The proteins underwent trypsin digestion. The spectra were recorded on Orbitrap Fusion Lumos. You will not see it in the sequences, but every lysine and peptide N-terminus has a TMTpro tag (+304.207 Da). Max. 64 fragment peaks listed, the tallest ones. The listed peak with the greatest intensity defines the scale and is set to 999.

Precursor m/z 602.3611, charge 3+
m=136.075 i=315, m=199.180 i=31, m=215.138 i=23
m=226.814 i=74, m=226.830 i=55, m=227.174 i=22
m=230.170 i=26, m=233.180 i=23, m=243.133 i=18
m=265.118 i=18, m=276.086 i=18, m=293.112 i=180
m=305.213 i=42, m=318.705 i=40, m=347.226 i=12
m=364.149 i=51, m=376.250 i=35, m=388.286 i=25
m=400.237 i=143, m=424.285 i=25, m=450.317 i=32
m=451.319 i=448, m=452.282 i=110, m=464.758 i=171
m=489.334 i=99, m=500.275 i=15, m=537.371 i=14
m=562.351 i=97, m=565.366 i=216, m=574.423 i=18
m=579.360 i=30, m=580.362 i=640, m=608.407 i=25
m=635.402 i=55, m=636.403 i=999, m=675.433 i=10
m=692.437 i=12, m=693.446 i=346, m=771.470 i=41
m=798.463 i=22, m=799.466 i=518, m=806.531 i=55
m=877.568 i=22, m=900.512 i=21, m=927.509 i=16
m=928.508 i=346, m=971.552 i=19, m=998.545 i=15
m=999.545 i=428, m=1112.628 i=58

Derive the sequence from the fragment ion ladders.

The precursor ion at m/z 602.3611 carries charge 3+, so its neutral mass is 1804.061 Da.

y series from the C-terminal end, starting value H2O + H+ (19.018):
y1 451.319: +432.301 = K(+304.21)
y2 580.362: +129.043 = E
y3 693.446: +113.084 = L/I
y4 806.531: +113.085 = L/I
y5 877.568: +71.037 = A
Last y ion to MH+: 927.50 = an unread stretch

Starting from a proton (1.007), the b series reads from the N-terminus:
b1 452.282: +451.275 = F with the terminal +304.21
b2 565.366: +113.084 = L/I
b3 636.403: +71.037 = A
b4 799.466: +163.063 = Y
b5 928.508: +129.042 = E
b6 999.545: +71.037 = A
b7 1112.628: +113.083 = L/I
From the final b ion to the whole peptide (MH+ minus water): 674.43 = an unread stretch

Match = FLAYEALLEK, mass (calc.) = 1804.063 Da. Note that the steps do not separate L from I.

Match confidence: secure
Explained peaks: y1 451.319, y2 580.362, y3 693.446, y3 2+ 347.226, y4 806.531, y5 877.568, b1 452.282, b2 565.366, b3 636.403, b4 799.466, b5 928.508, b6 999.545, b7 1112.628, y2-H2O 562.351, y3-H2O 675.433, a1 424.285, a2 537.371, a3 608.407, a4 771.470, a5 900.512, a6 971.552, int LL-CO 199.180, int LE-CO 215.138, int LL 227.174, int LE 243.133, int YE-CO 265.118, int YE 293.112, int AYE 364.149, imm. Y 136.075, tag ion 305.213